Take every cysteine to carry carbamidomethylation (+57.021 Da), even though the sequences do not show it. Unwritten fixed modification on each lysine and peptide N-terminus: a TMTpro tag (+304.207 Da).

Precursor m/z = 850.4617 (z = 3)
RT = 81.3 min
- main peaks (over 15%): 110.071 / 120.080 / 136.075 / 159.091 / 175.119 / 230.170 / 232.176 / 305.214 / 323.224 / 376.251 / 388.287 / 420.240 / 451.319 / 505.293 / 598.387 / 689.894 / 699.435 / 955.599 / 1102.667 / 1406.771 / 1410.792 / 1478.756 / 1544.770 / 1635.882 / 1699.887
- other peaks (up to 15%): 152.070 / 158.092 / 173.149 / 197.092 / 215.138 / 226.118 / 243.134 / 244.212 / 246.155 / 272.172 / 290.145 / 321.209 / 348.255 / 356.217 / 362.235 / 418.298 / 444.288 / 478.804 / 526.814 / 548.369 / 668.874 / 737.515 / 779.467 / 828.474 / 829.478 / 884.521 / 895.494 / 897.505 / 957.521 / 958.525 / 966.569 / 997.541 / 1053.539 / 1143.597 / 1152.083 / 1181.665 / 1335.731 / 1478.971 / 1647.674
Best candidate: AEKDEPGAWEETFK 99%
Mods: only the fixed ones; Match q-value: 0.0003; Protein match: Neutral alpha-glucosidase AB (Ganab, Q8BHN3); Precursor neutral mass: 2548.363 Da; Residues the ladder does not order: K3-D4, P6-G7
Assignments: immonium F 120.080, immonium W 159.091, internal PGA 226.118, whole tag 305.214, a1 348.255, b1 376.251, y1 451.319, b2 505.293, b4^2 526.814, y2 598.387, y3 699.435, y4 828.474, y5 957.521, y5 13C 958.525, y6 1143.597, b5 1181.665, b7 1335.731, b8 1406.771

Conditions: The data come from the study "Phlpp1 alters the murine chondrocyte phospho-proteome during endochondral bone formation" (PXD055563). The sample was taken from Mus musculus. Recorded for this sample: material: chondrocytes; extract: total protein (unenriched); fraction: 10. Digested with trypsin. Data were collected on Orbitrap Fusion Lumos.